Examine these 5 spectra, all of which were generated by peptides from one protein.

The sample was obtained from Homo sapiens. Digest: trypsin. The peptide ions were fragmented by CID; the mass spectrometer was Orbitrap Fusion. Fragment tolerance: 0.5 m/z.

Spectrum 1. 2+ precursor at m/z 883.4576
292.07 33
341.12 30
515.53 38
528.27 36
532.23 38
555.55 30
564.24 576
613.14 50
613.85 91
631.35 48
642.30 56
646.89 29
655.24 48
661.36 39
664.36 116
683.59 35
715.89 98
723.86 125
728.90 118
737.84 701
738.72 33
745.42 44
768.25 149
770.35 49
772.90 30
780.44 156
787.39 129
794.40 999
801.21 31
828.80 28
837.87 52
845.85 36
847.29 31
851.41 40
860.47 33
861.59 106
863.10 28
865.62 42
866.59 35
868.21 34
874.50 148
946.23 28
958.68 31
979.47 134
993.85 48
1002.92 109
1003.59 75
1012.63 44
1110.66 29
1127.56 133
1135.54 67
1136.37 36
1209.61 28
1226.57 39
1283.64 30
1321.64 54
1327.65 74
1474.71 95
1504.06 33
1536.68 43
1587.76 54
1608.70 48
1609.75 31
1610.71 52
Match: (tmt)-SQSVRPGADVTFIC(cam)
Confidence in the match: 99%
Not ruled out: none
What each peak is:
292.07 33 y2+
341.12 30 unassigned
515.53 38 unassigned
528.27 36 unassigned
532.23 38 b3+
555.55 30 unassigned
564.24 576 b9++
613.14 50 unassigned
613.85 91 b10++
631.35 48 b4+
642.30 56 unassigned
646.89 29 unassigned
655.24 48 unassigned
661.36 39 y12++
664.36 116 b11++
683.59 35 unassigned
715.89 98 unassigned
723.86 125 unassigned
728.90 118 b12-H2O++
737.84 701 b12++
738.72 33 unassigned
745.42 44 unassigned
768.25 149 unassigned
770.35 49 b5-NH3+
772.90 30 unassigned
780.44 156 unassigned
787.39 129 b5+
794.40 999 b13++
801.21 31 unassigned
828.80 28 unassigned
837.87 52 unassigned
845.85 36 unassigned
847.29 31 unassigned
851.41 40 unassigned
860.47 33 unassigned
861.59 106 unassigned
863.10 28 unassigned
865.62 42 unassigned
866.59 35 unassigned
868.21 34 unassigned
874.50 148 precursor-H2O++
946.23 28 unassigned
958.68 31 unassigned
979.47 134 y9+
993.85 48 unassigned
1002.92 109 unassigned
1003.59 75 unassigned
1012.63 44 b8+
1110.66 29 b9-NH3+
1127.56 133 b9+
1135.54 67 y10+
1136.37 36 y10+ 13C
1209.61 28 b10-NH3+
1226.57 39 b10+
1283.64 30 unassigned
1321.64 54 y12+
1327.65 74 b11+
1474.71 95 b12+
1504.06 33 unassigned
1536.68 43 unassigned
1587.76 54 b13+
1608.70 48 unassigned
1609.75 31 unassigned
1610.71 52 unassigned

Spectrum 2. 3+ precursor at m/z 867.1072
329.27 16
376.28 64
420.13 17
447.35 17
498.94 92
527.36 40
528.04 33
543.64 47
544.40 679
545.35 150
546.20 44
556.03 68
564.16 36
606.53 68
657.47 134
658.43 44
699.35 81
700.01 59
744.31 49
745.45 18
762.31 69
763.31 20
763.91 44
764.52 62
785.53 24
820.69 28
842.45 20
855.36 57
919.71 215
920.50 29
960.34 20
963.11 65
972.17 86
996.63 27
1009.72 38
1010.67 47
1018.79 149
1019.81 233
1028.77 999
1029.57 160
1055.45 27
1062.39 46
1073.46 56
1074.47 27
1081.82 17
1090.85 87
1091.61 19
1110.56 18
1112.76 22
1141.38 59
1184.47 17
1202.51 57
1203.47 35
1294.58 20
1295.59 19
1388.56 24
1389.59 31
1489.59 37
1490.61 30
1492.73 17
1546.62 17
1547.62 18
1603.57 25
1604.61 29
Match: C(cam)SATGSPTPTLEWTGGPGGQLPAK(tmt)
Confidence in the match: 99%
Not ruled out: none
What each peak is:
329.27 16 unassigned
376.28 64 y1+
420.13 17 b4+
447.35 17 y2+
498.94 92 y8++
527.36 40 unassigned
528.04 33 unassigned
543.64 47 unassigned
544.40 679 y3+
545.35 150 y3+ 13C
546.20 44 unassigned
556.03 68 y10++
564.16 36 b6+
606.53 68 y11++
657.47 134 y4+
658.43 44 y4+ 13C
699.35 81 y12++
700.01 59 unassigned
744.31 49 b8-H2O+
745.45 18 b8-H2O+ 13C
762.31 69 b8+
763.31 20 b8+ 13C
763.91 44 y13++
764.52 62 unassigned
785.53 24 y5+
820.69 28 y14++
842.45 20 unassigned
855.36 57 unassigned
919.71 215 y16++
920.50 29 unassigned
960.34 20 unassigned
963.11 65 b20-H2O++
972.17 86 b20++
996.63 27 y8+
1009.72 38 y18-H2O++
1010.67 47 unassigned
1018.79 149 y18++
1019.81 233 b21-H2O++
1028.77 999 b21++
1029.57 160 unassigned
1055.45 27 b11-H2O+
1062.39 46 unassigned
1073.46 56 b11+
1074.47 27 b11+ 13C
1081.82 17 unassigned
1090.85 87 y20++
1091.61 19 unassigned
1110.56 18 unassigned
1112.76 22 b23++
1141.38 59 y21++
1184.47 17 unassigned
1202.51 57 b12+
1203.47 35 b12+ 13C
1294.58 20 unassigned
1295.59 19 unassigned
1388.56 24 b13+
1389.59 31 unassigned
1489.59 37 b14+
1490.61 30 b14+ 13C
1492.73 17 unassigned
1546.62 17 b15+
1547.62 18 b15+ 13C
1603.57 25 b16+
1604.61 29 b16+ 13C

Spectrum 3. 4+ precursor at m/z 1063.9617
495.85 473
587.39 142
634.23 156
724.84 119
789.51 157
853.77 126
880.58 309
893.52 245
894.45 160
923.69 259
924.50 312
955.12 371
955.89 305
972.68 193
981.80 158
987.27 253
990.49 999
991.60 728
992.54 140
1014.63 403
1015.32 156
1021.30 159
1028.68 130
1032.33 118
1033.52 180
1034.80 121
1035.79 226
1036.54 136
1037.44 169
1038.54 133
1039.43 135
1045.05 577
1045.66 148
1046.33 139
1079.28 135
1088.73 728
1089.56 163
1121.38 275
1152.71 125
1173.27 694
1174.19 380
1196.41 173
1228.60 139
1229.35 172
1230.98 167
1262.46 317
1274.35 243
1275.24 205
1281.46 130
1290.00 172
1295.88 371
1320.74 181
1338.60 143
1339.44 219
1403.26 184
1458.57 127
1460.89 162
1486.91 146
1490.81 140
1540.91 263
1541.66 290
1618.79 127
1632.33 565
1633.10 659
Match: (tmt)-MC(cam)IPASFHC(cam)DEESDC(cam)PDRSDEFGC(cam)MPPQVVTPPR
Confidence in the match: 99%
Not ruled out: none
What each peak is:
495.85 473 y9++
587.39 142 b8++
634.23 156 b3+
724.84 119 b10++
789.51 157 b11++
853.77 126 b12++
880.58 309 b20+++
893.52 245 y8+
894.45 160 y8+ 13C
923.69 259 unassigned
924.50 312 unassigned
955.12 371 b14++
955.89 305 unassigned
972.68 193 unassigned
981.80 158 unassigned
987.27 253 y17++
990.49 999 y9+
991.60 728 y9+ 13C
992.54 140 unassigned
1014.63 403 unassigned
1015.32 156 unassigned
1021.30 159 unassigned
1028.68 130 unassigned
1032.33 118 unassigned
1033.52 180 unassigned
1034.80 121 b15++
1035.79 226 unassigned
1036.54 136 unassigned
1037.44 169 unassigned
1038.54 133 unassigned
1039.43 135 unassigned
1045.05 577 unassigned
1045.66 148 unassigned
1046.33 139 unassigned
1079.28 135 unassigned
1088.73 728 b25+++
1089.56 163 unassigned
1121.38 275 y10+
1152.71 125 unassigned
1173.27 694 y20++ or b8+
1174.19 380 unassigned
1196.41 173 unassigned
1228.60 139 unassigned
1229.35 172 unassigned
1230.98 167 y21++
1262.46 317 b19++
1274.35 243 y22++
1275.24 205 unassigned
1281.46 130 y11+
1290.00 172 unassigned
1295.88 371 unassigned
1320.74 181 unassigned
1338.60 143 y12+ or y23++
1339.44 219 unassigned
1403.26 184 y24++
1458.57 127 unassigned
1460.89 162 y25++
1486.91 146 b23++
1490.81 140 unassigned
1540.91 263 y26++
1541.66 290 unassigned
1618.79 127 unassigned
1632.33 565 b25++
1633.10 659 unassigned

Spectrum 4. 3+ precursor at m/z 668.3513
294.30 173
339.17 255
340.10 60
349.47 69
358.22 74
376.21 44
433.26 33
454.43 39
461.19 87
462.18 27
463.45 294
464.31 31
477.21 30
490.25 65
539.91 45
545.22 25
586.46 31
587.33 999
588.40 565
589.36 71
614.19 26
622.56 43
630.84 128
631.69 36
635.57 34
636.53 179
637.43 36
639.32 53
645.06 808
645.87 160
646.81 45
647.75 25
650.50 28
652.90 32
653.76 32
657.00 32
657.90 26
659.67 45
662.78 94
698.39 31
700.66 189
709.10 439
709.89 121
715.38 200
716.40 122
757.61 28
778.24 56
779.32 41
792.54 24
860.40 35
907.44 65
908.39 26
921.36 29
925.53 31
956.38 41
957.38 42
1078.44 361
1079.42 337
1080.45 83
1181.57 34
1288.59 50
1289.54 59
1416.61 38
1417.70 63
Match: (tmt)-C(cam)APGYEGNPIQPGGK(tmt)
Confidence in the match: 99%
Not ruled out: none
What each peak is:
294.30 173 y4++
339.17 255 unassigned
340.10 60 unassigned
349.47 69 unassigned
358.22 74 unassigned
376.21 44 y1+
433.26 33 unassigned
454.43 39 unassigned
461.19 87 b2+
462.18 27 b2+ 13C
463.45 294 y7++
464.31 31 unassigned
477.21 30 unassigned
490.25 65 y3+
539.91 45 unassigned
545.22 25 unassigned
586.46 31 unassigned
587.33 999 y4+
588.40 565 unassigned
589.36 71 unassigned
614.19 26 unassigned
622.56 43 unassigned
630.84 128 unassigned
631.69 36 unassigned
635.57 34 unassigned
636.53 179 unassigned
637.43 36 unassigned
639.32 53 unassigned
645.06 808 b10++
645.87 160 unassigned
646.81 45 unassigned
647.75 25 unassigned
650.50 28 unassigned
652.90 32 unassigned
653.76 32 unassigned
657.00 32 unassigned
657.90 26 unassigned
659.67 45 unassigned
662.78 94 unassigned
698.39 31 y5-NH3+
700.66 189 unassigned
709.10 439 b11++
709.89 121 unassigned
715.38 200 y5+
716.40 122 y5+ 13C
757.61 28 unassigned
778.24 56 b5+
779.32 41 unassigned
792.54 24 unassigned
860.40 35 unassigned
907.44 65 b6+
908.39 26 b6+ 13C
921.36 29 unassigned
925.53 31 y7+
956.38 41 unassigned
957.38 42 unassigned
1078.44 361 b8+
1079.42 337 unassigned
1080.45 83 unassigned
1181.57 34 unassigned
1288.59 50 b10+
1289.54 59 unassigned
1416.61 38 b11+
1417.70 63 unassigned

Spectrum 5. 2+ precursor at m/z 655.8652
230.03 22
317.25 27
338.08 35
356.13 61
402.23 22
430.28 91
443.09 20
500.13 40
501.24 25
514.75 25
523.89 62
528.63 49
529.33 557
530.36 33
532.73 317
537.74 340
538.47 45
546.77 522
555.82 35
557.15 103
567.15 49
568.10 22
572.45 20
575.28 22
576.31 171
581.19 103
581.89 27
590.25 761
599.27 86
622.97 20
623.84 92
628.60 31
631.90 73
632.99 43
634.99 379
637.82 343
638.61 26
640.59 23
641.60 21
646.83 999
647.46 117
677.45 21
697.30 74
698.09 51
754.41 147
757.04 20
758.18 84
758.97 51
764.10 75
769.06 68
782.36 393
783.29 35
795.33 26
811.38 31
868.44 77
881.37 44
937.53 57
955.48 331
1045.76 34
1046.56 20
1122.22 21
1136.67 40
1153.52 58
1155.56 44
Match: (tmt)-SIVPQGGSHSL
Confidence in the match: 99%
Not ruled out: none
What each peak is:
230.03 22 unassigned
317.25 27 b1+
338.08 35 y3-H2O+
356.13 61 y3+
402.23 22 a2+
430.28 91 b2+
443.09 20 y4+
500.13 40 y5+
501.24 25 unassigned
514.75 25 unassigned
523.89 62 unassigned
528.63 49 unassigned
529.33 557 b3+
530.36 33 b3+ 13C
532.73 317 unassigned
537.74 340 unassigned
538.47 45 unassigned
546.77 522 b9++
555.82 35 unassigned
557.15 103 y6+
567.15 49 unassigned
568.10 22 unassigned
572.45 20 unassigned
575.28 22 unassigned
576.31 171 unassigned
581.19 103 unassigned
581.89 27 unassigned
590.25 761 b10++
599.27 86 unassigned
622.97 20 unassigned
623.84 92 unassigned
628.60 31 unassigned
631.90 73 unassigned
632.99 43 unassigned
634.99 379 unassigned
637.82 343 unassigned
638.61 26 unassigned
640.59 23 unassigned
641.60 21 unassigned
646.83 999 precursor-H2O++
647.46 117 unassigned
677.45 21 unassigned
697.30 74 unassigned
698.09 51 unassigned
754.41 147 b5+
757.04 20 unassigned
758.18 84 unassigned
758.97 51 unassigned
764.10 75 unassigned
769.06 68 unassigned
782.36 393 y8+
783.29 35 y8+ 13C
795.33 26 unassigned
811.38 31 b6+
868.44 77 b7+
881.37 44 y9+
937.53 57 b8-H2O+
955.48 331 b8+
1045.76 34 unassigned
1046.56 20 unassigned
1122.22 21 unassigned
1136.67 40 unassigned
1153.52 58 unassigned
1155.56 44 unassigned

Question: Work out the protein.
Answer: Basement membrane-specific heparan sulfate proteoglycan core protein (HSPG2, P98160).